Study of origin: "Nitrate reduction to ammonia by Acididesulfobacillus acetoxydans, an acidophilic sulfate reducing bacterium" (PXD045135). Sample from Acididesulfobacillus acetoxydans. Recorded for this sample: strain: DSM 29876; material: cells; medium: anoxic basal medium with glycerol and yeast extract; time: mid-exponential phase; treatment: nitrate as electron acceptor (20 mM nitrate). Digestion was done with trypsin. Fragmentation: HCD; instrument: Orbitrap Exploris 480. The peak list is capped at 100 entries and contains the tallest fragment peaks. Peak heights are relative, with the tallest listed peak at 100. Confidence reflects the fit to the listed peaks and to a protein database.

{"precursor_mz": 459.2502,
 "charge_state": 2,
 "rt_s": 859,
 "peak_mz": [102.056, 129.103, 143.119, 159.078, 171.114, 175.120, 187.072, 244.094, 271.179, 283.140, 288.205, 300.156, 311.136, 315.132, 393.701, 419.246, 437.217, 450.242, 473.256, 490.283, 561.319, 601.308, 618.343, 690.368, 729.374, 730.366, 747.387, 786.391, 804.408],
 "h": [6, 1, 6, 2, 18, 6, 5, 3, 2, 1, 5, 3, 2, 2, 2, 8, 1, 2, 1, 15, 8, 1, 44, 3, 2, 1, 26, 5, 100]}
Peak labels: 175.120: y1; 288.205: y2; 419.246: y3; 490.283: y4; 561.319: y5; 618.343: y6; 747.387: y7; 804.408: y8; 171.114: b2; 300.156: b3; 271.179: y2-NH3; 473.256: y4-NH3; 729.374: y7-H2O; 730.366: y7-NH3; 786.391: y8-H2O; 393.701: y8-H2O^2+; 143.119: a2; 450.242: precursor-H2O^2+; 159.078: int GE-CO; 187.072: int GE; 244.094: int GEG; 315.132: int GEGA; 102.056: immonium E
Putative IDs:
  IGEGAAMIR (99%)
Modifications: none
Elemental formula: C38H68N12O12S
Calculated mass: 916.4800 Da
Error: +6.3 ppm
Explained intensity: 97%
Bonds covered: 8 of 8
From protein: Pyridoxal 5'-phosphate synthase subunit PdxS (pdxS, A0A8S0XAI0)
Taxon: Acididesulfobacillus acetoxydans